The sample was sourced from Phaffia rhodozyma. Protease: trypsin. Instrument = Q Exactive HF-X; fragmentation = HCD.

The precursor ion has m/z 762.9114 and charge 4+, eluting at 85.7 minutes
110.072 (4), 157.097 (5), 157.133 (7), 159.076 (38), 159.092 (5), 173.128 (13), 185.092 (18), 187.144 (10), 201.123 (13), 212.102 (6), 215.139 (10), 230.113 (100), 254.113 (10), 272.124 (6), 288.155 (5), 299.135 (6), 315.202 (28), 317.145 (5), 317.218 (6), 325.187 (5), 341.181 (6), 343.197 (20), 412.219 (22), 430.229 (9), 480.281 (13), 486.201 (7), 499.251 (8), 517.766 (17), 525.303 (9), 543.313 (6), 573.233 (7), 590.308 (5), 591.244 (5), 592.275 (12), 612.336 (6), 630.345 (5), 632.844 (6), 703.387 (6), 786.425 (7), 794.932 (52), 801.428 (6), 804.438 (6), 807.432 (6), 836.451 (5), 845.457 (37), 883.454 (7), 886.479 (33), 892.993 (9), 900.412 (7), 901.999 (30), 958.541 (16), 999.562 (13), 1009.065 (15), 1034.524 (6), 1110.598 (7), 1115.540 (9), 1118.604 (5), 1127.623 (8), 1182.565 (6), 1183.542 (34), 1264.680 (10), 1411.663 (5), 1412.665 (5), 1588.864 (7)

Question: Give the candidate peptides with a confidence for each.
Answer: TGAISISPSSMTLLTPNLHQLPTAHYGLK (firm, 99%)

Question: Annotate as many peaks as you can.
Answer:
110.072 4 imm. H
157.097 5 SP-CO internal
157.133 7 none
159.076 38 b2
159.092 5 none
173.128 13 IS-CO internal
185.092 18 SP internal
187.144 10 TL-CO internal
201.123 13 IS internal
212.102 6 b3-H2O
215.139 10 TL internal
230.113 100 b3
254.113 10 SPS-H2O internal
272.124 6 SPS internal
288.155 5 SIS internal
299.135 6 none
315.202 28 a4
317.145 5 none
317.218 6 y3
325.187 5 b4-H2O
341.181 6 none
343.197 20 b4
412.219 22 b5-H2O
430.229 9 b5
480.281 13 y4
486.201 7 none
499.251 8 none
517.766 17 none
525.303 9 b6-H2O
543.313 6 b6
573.233 7 none
590.308 5 PNLHQ internal
591.244 5 none
592.275 12 none
612.336 6 b7-H2O
630.345 5 b7
632.844 6 y11++
703.387 6 PNLHQL internal
786.425 7 y14-NH3++
794.932 52 y14++
801.428 6 none
804.438 6 none
807.432 6 none
836.451 5 y15-H2O++
845.457 37 y15++
883.454 7 b10-H2O
886.479 33 y8
892.993 9 y16-H2O++
900.412 7 none
901.999 30 y16++
958.541 16 y17++
999.562 13 y9
1009.065 15 y18++
1034.524 6 none
1110.598 7 y10-NH3
1115.540 9 b12-H2O
1118.604 5 none
1127.623 8 y10
1182.565 6 none
1183.542 34 none
1264.680 10 y11
1411.663 5 none
1412.665 5 none
1588.864 7 y14

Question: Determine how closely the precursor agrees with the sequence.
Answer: The expected m/z is 762.9101, making the error +1.7 ppm.